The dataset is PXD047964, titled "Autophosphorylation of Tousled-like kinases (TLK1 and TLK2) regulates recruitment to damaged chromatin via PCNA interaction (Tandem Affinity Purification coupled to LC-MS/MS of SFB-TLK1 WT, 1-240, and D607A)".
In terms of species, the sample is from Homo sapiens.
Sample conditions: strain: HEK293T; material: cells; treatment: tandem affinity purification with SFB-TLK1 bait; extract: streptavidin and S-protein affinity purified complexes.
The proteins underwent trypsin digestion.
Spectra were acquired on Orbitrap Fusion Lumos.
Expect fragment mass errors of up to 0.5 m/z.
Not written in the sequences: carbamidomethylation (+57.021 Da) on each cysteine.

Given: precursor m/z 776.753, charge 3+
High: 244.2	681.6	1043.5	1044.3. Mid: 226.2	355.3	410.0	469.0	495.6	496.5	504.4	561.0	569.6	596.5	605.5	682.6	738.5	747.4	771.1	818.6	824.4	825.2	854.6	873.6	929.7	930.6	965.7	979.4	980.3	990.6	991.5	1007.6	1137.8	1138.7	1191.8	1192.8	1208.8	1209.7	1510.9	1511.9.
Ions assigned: 244.2 [y2], 681.6 [y6], 818.6 [y7], 410.0 [y7++], 990.6 [y9], 1137.8 [y10], 569.6 [y10++], 1208.8 [y11], 738.5 [b7], 469.0 [b9++], 1007.6 [b10], 504.4 [b10++], 561.0 [b11++], 1191.8 [b12], 1510.9 [b15], 824.4 [b16++], 929.7 [b18++], 979.4 [b19++], 1043.5 [b20++], 226.2 [y2-H2O], 355.3 [y3-NH3], 771.1 [prec-H2O+++], 682.6 [y6 iso1], 991.5 [y9 iso1], 1138.7 [y10 iso1], 1192.8 [b12 iso1], 1209.7 [y11 iso1], 1511.9 [b15 iso1]
Peptide call: VRPNSPSPTALAFGDHPIVQPK 99%
Modifications: none
Chemical formula: C105H166N30O30
Matched intensity: 76%
Backbone bonds with an ion: 11 of 21
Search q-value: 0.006
From protein: Serine/threonine-protein kinase tousled-like 1 (TLK1, Q9UKI8)
Location: 184-205
Protein's organism: Homo sapiens
Cleavage: one end was not made by the enzyme